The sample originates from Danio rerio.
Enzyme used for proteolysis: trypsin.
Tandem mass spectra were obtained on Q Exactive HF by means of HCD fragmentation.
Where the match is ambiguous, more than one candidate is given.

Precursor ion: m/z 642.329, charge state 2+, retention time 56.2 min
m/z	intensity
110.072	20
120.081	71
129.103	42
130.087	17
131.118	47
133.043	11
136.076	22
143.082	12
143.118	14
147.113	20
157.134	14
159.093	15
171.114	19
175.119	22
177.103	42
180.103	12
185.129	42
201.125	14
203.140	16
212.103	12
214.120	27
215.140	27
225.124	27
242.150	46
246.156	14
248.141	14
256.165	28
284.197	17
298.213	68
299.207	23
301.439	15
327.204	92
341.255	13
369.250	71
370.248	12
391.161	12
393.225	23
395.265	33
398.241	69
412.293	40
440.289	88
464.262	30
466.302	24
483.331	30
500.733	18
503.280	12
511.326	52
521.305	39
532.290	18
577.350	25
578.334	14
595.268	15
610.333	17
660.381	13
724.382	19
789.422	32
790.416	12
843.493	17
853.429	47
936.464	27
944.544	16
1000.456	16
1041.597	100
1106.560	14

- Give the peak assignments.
  120.081 is immonium F, 143.118 is a2+, 171.114 is b2+, 175.119 is y1+, 246.156 is y2+, 284.197 is b3+, 393.225 is y3+, 464.262 is y4+, 500.733 is y8++, 577.350 is y5+, 610.333 is p-CH4SO++, 660.381 is y6-CH4SO+, 724.382 is y6+, 789.422 is y7-CH4SO+, 853.429 is y7+, 936.464 is y8-CH4SO+, 1000.456 is y8+, 1106.560 is y10-CH4SO+

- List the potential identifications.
  LGLM[Oxidation]EM[Oxidation]IAFAR
Assignment confidence: 0.99
Alternative assignments: none close

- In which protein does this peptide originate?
  Glycerol-3-phosphate dehydrogenase [NAD(+)] (gpd1b, Q7T1E0), residues 230 to 240.

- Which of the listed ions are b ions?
  b2 and b3.

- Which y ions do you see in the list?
  y1, y2, y3, y4, y5, y6, y7 and y8.